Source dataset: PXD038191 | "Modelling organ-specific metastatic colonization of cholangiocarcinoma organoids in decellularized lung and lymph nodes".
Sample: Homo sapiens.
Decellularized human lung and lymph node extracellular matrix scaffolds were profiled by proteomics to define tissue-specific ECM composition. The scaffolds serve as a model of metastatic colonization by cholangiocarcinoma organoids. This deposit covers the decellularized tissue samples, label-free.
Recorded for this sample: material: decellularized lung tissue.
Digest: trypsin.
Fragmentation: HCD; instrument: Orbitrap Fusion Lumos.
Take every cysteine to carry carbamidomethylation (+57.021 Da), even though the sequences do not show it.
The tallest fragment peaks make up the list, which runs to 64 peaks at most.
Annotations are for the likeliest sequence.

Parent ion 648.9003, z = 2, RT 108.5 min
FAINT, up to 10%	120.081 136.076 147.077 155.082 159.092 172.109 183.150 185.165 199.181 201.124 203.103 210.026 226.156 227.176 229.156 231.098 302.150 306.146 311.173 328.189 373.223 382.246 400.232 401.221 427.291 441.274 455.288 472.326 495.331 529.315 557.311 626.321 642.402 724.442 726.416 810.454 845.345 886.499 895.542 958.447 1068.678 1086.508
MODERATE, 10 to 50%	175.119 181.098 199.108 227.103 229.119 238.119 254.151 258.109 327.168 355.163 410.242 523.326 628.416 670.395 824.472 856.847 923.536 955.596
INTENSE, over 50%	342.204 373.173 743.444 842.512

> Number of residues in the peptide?
12 residues in total.

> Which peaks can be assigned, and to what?
m/z 175.119: y1
m/z 199.181: int(LL-28)
m/z 201.124: a2
m/z 227.176: int(LL)
m/z 229.119: b2
m/z 328.189: int(LVD)
m/z 342.204: b3
m/z 427.291: a4
m/z 441.274: int(DLLV)
m/z 455.288: b4
m/z 472.326: y4
m/z 628.416: y6
m/z 743.444: y7
m/z 842.512: y8
m/z 955.596: y9
m/z 1068.678: y10

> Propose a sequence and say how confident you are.
LDLLVDGVLALR [confident, 99%]